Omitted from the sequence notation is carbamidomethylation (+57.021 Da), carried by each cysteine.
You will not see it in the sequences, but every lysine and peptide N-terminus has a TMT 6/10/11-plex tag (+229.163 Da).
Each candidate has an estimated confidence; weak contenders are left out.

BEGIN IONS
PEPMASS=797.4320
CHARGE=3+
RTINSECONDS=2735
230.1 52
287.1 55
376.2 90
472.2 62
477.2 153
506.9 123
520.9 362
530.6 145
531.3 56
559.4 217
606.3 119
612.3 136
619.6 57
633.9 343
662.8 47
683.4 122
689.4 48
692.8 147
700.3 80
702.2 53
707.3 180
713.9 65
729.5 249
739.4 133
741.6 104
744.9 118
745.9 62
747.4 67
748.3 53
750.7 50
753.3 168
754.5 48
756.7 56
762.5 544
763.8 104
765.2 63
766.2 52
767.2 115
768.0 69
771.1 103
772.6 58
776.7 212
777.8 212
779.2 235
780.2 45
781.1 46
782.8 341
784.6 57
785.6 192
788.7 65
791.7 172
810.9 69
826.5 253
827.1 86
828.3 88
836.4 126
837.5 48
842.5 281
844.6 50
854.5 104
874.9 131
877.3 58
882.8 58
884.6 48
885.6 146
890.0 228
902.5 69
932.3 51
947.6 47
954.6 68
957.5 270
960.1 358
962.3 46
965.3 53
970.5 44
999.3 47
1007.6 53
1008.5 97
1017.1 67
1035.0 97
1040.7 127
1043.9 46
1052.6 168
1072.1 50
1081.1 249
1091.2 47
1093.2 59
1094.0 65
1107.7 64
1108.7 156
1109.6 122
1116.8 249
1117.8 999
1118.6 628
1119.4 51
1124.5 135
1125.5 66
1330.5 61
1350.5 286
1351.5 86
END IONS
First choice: GPVEAKPECQETETK
Match confidence: 99%
Modified residues: only the fixed ones; Monoisotopic mass: 2389.2768 Da; Precursor error: -1.1 ppm; From protein: Neural cell adhesion molecule 1 (NCAM1, P13591); Location: 821-835; Species: Homo sapiens; Neutral mass: 2389.274 Da
Peak assignments:
287.1	b1
376.2	y1
477.2	y2
520.9	b6++
606.3	y3
612.3	b4
633.9	b8++
683.4	b5
689.4	y4-H2O
707.3	y4
713.9	b9++
791.7	prec-H2O+++
836.4	y5
837.5	y5 13C
842.5	b11++
854.5	y10++
890.0	y11++
954.6	y12++
957.5	b13++
1040.7	b6
1052.6	y14++
1124.5	y7
1125.5	y7 13C
1350.5	y9
1351.5	y9 13C

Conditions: The specimen is from Homo sapiens. Brain capillaries lysed in DDM buffer, sonicated, reduced/alkylated, TCA-precipitated, LysC/trypsin digested, TMT 10-plex labelled, pooled, high-pH reversed-phase fractionated into 8 fractions; LC-MS2/MS3 on Orbitrap Fusion. Enzymatic digestion was performed using trypsin. Fragmentation by CID; spectra measured on Orbitrap Fusion. Fragment masses are of low resolution, good to about 0.5 m/z.